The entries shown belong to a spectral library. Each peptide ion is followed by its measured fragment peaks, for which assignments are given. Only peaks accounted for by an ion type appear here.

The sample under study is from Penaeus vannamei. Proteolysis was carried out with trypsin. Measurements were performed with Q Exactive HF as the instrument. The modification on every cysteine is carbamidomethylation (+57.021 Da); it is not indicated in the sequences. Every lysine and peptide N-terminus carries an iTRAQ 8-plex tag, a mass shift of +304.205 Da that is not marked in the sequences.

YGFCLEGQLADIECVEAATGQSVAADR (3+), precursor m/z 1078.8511
> 175.119 790 y1+
> 186.087 216 int. GQ
> 201.123 213 int. DI-CO
> 229.118 243 int. DI
> 290.145 215 y2+
> 300.155 365 int. LEG
> 361.184 321 y3+
> 389.148 234 int. ECV
> 432.220 600 y4+
> 468.274 589 b1+
> 531.290 180 y5+
> 618.322 402 y6+
> 672.364 315 b3+
> 746.382 199 y7+
> 803.400 1000 y8+
> 832.395 361 b4+
> 904.449 997 y9+
> 945.480 470 b5+
> 975.486 785 y10+
> 1046.523 686 y11+
> 1074.521 598 b6+
> 1131.541 172 b7+
> 1175.565 659 y12+
> 1259.601 614 b8+
> 1274.635 207 y13+
> 1372.687 243 b9+
> 1434.667 186 y14+
> 1443.721 225 b10+
> 1558.750 353 b11+
> 1563.707 165 y15+
Match confidence: 99%

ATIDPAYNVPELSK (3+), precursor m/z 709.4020
> 136.075 1000 immonium Y
> 376.243 328 b1+
> 439.267 291 y5++
> 446.202 173 int. PAYN
> 451.312 727 y1+
> 538.344 379 y2+
> 651.436 242 y3+
> 705.402 904 b4+
> 873.491 653 b6+
> 877.523 899 y5+
> 1150.600 243 b8+
Match confidence: 99%

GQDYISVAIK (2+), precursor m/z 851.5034
> 136.076 82 immonium Y
> 305.210 215 cleaved tag
> 362.233 350 b1+
> 451.316 942 y1+
> 462.296 116 a2+
> 490.290 250 b2+
> 564.401 288 y2+
> 605.318 1000 b3+
> 635.440 365 y3+
> 734.513 88 y4+
> 768.382 612 b4+
> 821.537 241 y5+
> 842.994 94 precursor-NH3++
> 853.473 115 a5+
> 881.468 527 b5+
> 934.626 87 y6+
> 950.490 377 b6-H2O+
> 951.480 134 b6-NH3+
> 968.500 269 b6+
> 1049.558 253 b7-H2O+
> 1067.561 242 b7+
> 1097.688 142 y7+
> 1138.604 470 b8+
> 1251.686 233 b9+
Match confidence: 99%